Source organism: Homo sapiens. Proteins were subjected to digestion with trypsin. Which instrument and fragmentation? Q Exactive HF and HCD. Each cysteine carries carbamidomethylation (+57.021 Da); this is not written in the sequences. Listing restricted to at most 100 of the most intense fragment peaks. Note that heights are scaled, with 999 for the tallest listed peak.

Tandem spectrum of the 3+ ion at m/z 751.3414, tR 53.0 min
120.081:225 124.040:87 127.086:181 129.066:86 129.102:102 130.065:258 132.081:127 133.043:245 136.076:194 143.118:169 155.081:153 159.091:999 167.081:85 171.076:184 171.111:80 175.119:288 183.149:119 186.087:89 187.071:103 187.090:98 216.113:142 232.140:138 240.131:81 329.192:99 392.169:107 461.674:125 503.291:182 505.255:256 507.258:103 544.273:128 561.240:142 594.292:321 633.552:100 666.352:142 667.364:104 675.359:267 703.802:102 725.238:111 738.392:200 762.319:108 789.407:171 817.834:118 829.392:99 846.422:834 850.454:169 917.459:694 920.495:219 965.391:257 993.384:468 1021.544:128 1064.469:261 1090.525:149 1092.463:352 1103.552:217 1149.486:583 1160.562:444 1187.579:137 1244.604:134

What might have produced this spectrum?
DGSRSCVCAVGWAGNGILCGR
ID confidence: 99%

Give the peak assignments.
129.066 = internal-AG | 133.043 = Imm-C(cam) | 143.118 = internal-AV-CO | 159.091 = Imm-W | 171.111 = internal-AV | 175.119 = y1 | 232.140 = y2 | 392.169 = y3 | 461.674 = b8^2+ | 505.255 = y4 | 675.359 = y6 | 703.802 = b13^2+ | 762.319 = b7 | 789.407 = y7 | 817.834 = b16^2+ | 829.392 = y8-NH3 | 846.422 = y8 | 917.459 = y9 | 965.391 = a9 | 993.384 = b9 | 1092.463 = b10 | 1103.552 = y10 | 1149.486 = b11 | 1160.562 = y11

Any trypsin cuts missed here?
1, after R4.

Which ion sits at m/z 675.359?
The peak at m/z 675.359 belongs to y6, i.e. the last 6 residues (GILCGR), charge 1+.

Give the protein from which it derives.
Cartilage oligomeric matrix protein (COMP, P49747), residues 248 to 268.